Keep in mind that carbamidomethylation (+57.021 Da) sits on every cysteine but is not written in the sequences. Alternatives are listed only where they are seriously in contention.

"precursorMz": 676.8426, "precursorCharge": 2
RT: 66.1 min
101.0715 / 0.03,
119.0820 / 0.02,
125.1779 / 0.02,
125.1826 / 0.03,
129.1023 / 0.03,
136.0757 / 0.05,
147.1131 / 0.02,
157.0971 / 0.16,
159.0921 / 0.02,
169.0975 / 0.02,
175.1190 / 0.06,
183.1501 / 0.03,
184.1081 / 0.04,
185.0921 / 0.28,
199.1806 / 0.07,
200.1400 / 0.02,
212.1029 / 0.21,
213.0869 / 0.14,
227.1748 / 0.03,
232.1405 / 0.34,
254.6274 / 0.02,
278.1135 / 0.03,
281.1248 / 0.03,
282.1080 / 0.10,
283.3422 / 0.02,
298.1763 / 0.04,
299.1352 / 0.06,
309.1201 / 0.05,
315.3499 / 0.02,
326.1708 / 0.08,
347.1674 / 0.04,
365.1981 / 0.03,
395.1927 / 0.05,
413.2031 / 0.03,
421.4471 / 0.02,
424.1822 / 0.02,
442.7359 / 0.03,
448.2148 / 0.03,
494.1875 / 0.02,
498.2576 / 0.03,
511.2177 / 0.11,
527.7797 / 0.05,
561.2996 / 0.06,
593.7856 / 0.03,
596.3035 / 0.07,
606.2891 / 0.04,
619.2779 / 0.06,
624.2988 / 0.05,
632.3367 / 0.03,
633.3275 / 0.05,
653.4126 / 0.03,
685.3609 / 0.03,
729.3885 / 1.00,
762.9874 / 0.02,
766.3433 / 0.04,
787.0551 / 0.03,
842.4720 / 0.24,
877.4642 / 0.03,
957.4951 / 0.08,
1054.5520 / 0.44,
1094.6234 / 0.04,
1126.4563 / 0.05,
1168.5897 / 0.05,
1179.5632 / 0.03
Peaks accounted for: 157.0971 -> a2 | 169.0975 -> internal PA | 175.1190 -> y1 | 184.1081 -> internal PN-28 | 185.0921 -> b2 | 212.1029 -> internal PN | 213.0869 -> internal PD | 232.1405 -> y2 | 281.1248 -> b3-18 | 282.1080 -> b3-17 | 299.1352 -> b3 | 326.1708 -> internal PDI | 347.1674 -> y3 | 365.1981 -> y7^2 | 424.1822 -> internal PNPD | 448.2148 -> y4 | 494.1875 -> b5-17 | 498.2576 -> internal PALTD | 511.2177 -> b5 | 527.7797 -> y10^2 | 561.2996 -> y5 | 596.3035 -> a6 | 606.2891 -> b6-18 | 624.2988 -> b6 | 632.3367 -> y6 | 633.3275 -> y12^2 | 729.3885 -> y7 | 842.4720 -> y8 | 957.4951 -> y9 | 1054.5520 -> y10 | 1168.5897 -> y11
Plausible peptides:
- SPNPDIPALTDGR [firm, 99%]
PTMs: none; Chemical formula: C57H93N17O21; Monoisotopic mass: 1351.6732 Da; Mass error: -1.9 ppm; Bond coverage: 12 of 12; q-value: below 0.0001; Measured neutral mass: 1351.671 Da; Stretches of unproven order: none

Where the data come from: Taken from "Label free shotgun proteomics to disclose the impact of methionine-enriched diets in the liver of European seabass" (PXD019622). The sample was taken from Dicentrarchus labrax. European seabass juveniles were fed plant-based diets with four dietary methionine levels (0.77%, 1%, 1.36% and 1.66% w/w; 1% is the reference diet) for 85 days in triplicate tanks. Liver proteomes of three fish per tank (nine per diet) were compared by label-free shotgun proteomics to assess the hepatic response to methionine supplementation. Sample details: material: liver; time: 85 days of feeding. The protein sample was treated with trypsin for digestion. Tandem mass spectra were obtained on Q Exactive.